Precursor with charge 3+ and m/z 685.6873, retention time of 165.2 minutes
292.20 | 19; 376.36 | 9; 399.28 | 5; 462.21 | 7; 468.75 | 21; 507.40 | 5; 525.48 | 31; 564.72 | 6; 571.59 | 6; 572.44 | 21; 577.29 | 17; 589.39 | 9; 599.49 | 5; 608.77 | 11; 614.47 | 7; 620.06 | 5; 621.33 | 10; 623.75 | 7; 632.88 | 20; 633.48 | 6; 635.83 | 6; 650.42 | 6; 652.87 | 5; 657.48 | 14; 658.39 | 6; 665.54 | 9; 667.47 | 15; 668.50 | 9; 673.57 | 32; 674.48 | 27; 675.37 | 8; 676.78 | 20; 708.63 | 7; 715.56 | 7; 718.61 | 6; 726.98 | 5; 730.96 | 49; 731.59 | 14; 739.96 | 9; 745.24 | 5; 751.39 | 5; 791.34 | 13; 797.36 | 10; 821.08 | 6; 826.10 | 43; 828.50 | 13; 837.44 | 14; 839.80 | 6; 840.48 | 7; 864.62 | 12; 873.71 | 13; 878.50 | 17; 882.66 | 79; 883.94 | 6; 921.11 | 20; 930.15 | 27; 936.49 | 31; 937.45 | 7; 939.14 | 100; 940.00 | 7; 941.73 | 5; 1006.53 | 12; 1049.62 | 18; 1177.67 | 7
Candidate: (tmt)-SDLYEVIQSTLDGLLC(cam), probability 90%
Modifications: a TMT 6/10/11-plex tag on the N-terminus and carbamidomethylation on C16 | Elemental formula: C87[13C]4H148N19[15N]O31S | Monoisotopic mass: 2054.0445 Da | Precursor error: -2.1 ppm | Backbone bonds with an ion: 10 of 15 | Protein match: Trifunctional purine biosynthetic protein adenosine-3 (GART, P22102) | Taxon: Homo sapiens | Measured neutral mass: 2054.040 Da
Ions assigned: y2 at 292.20, y4 at 462.21, b6^2 at 468.75, b7^2 at 525.48, y5 at 577.29, b8^2 at 589.39, b9^2 at 632.88, b11-H2O^2 at 730.96, b11^2 at 739.96, y7 at 791.34, b12^2 at 797.36, b13^2 at 826.10, b5 at 837.44, b14-H2O^2 at 873.71, y8 at 878.50, b14^2 at 882.66, b15-H2O^2 at 930.15, b6 at 936.49, b6 iso1 at 937.45, b15^2 at 939.14, y9 at 1006.53, b7 at 1049.62, b8 at 1177.67

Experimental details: organism=Homo sapiens. The sample was digested using trypsin. Fragment spectra were generated by CID and measured on Orbitrap Fusion Lumos. MS2 resolution: low (0.5 m/z tolerance).